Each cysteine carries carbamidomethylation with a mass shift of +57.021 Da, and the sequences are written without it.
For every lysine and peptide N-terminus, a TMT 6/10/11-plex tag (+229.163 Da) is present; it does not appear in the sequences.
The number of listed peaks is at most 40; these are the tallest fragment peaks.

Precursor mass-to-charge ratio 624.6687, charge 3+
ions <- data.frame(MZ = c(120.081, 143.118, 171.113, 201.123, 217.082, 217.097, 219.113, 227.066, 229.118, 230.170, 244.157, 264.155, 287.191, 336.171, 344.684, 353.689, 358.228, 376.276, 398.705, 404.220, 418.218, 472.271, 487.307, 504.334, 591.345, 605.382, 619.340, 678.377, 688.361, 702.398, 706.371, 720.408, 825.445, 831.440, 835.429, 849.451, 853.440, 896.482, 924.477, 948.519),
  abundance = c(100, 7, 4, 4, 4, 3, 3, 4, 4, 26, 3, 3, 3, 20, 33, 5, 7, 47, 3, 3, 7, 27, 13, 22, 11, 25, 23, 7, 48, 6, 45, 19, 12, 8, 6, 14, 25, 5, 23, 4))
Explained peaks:
imm(F)	120.08
b5-H2O	688.36
y1	376.28
b5	706.37
b3	472.27
whole tag	230.17
y3	605.38
b6	853.44
b4	619.34
b7	924.48
y2	504.33
y4	720.41
y5	849.45
y2-NH3	487.31
a6	825.45
a4	591.35
y5-H2O	831.44
internal AV-CO	143.12
a5	678.38
b2	358.23
y4-H2O	702.40
b6-H2O	835.43
a7	896.48
internal VE	229.12
internal VE-CO	201.12
internal AV	171.11
y6	948.52
internal DT	217.08
internal FA	219.11
y2-NH3++	244.16
b1	287.19
Top hit: GANFSFAVEDTQK (prob. 0.99)
PTMs: only the fixed ones; Theoretical neutral mass: 1870.9831 Da; Precursor error: +0.6 ppm; Matched intensity: 87%; Backbone bonds with an ion: 12 of 12; Precursor neutral mass: 1870.984 Da

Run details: The digestion used trypsin.